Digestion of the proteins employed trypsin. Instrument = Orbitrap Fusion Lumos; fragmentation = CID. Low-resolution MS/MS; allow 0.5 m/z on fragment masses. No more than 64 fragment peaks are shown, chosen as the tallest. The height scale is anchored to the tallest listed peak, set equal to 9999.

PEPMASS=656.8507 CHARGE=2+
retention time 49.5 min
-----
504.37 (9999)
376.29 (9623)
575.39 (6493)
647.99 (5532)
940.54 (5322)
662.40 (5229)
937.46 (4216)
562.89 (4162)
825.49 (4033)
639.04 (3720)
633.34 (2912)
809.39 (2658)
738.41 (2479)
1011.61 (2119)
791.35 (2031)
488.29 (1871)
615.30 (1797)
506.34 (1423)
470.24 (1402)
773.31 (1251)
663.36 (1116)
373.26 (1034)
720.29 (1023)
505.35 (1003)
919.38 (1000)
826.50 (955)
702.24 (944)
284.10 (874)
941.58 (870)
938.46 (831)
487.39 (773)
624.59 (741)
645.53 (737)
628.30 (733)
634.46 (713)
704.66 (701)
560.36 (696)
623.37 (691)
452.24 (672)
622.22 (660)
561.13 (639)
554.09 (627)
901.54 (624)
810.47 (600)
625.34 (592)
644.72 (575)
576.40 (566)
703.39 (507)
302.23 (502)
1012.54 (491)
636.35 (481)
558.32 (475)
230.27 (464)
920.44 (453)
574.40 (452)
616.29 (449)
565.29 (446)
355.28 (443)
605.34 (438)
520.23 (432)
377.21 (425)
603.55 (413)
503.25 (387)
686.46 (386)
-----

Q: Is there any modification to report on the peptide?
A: Yes, as follows: a TMT 6/10/11-plex tag on K10.

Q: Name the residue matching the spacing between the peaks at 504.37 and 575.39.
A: The peaks are 71.02 apart, matching alanine (A) with residue mass 71.04.

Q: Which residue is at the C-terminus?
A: Lysine [K].

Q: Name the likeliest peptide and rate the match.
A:
- STLADYSAQK(tmt), probability 99%

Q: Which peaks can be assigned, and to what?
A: 504.37: y2, 376.29: y1, 575.39: y3, 647.99: prec-H2O 2+, 940.54: y6, 662.40: y4, 937.46: b9, 562.89: y8 2+, 825.49: y5, 633.34: b6-H2O, 809.39: b8, 738.41: b7, 1011.61: y7, 791.35: b8-H2O, 488.29: b5, 506.34: y7 2+, 470.24: b5-H2O, 663.36: y4 M+1, 373.26: b4, 720.29: b7-H2O, 505.35: y2 M+1, 919.38: b9-H2O, 826.50: y5 M+1, 284.10: b3-H2O, 941.58: y6 M+1, 938.46: b9 M+1, 487.39: y2-NH3, 634.46: b6-H2O M+1, 623.37: a6, 810.47: b8 M+1, 576.40: y3 M+1, 302.23: b3, 1012.54: y7 M+1, 558.32: y3-NH3, 355.28: b4-H2O, 377.21: y1 M+1

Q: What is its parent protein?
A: Apoptotic chromatin condensation inducer in the nucleus (ACIN1, Q9UKV3), residues 507 to 516.

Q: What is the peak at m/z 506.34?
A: What appears at m/z 506.34 is y7 2+, namely the last 7 residues (ADYSAQK), charge 2+.

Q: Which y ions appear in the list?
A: y1, y2, y3, y4, y5, y6, y7 and y8.

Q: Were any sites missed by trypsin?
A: No, none.